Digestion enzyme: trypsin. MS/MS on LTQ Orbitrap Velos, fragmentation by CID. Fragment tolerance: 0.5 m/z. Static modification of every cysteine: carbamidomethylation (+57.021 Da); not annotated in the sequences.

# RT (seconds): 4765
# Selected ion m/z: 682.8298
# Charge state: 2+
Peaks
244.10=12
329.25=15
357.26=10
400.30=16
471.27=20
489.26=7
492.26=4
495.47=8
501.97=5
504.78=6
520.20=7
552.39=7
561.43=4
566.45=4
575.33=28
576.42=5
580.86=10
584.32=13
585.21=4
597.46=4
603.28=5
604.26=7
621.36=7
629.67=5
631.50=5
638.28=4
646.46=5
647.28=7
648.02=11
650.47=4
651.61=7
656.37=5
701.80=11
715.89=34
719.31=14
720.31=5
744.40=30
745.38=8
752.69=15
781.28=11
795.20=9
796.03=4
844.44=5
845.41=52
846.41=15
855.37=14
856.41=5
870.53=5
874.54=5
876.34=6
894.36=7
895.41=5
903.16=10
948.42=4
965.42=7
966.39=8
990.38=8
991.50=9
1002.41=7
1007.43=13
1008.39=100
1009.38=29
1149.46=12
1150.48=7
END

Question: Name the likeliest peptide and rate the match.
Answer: DAGIYTCIATNR[Label:13C(6)15N(4)]
Confidence in the match: 99%

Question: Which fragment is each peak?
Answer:
244.10: b3
329.25: a4
357.26: b4
400.30: y3
471.27: y4
492.26: a5
504.78: y8^2
520.20: b5
561.43: y9^2
580.86: y10-H2O^2
584.32: y5
585.21: y5 M+1
603.28: b6-H2O
621.36: b6
744.40: y6
745.38: y6 M+1
781.28: b7
845.41: y7
846.41: y7 M+1
876.34: b8-H2O
894.36: b8
895.41: b8 M+1
965.42: b9
990.38: y8-H2O
991.50: y8-NH3
1008.39: y8
1009.38: y8 M+1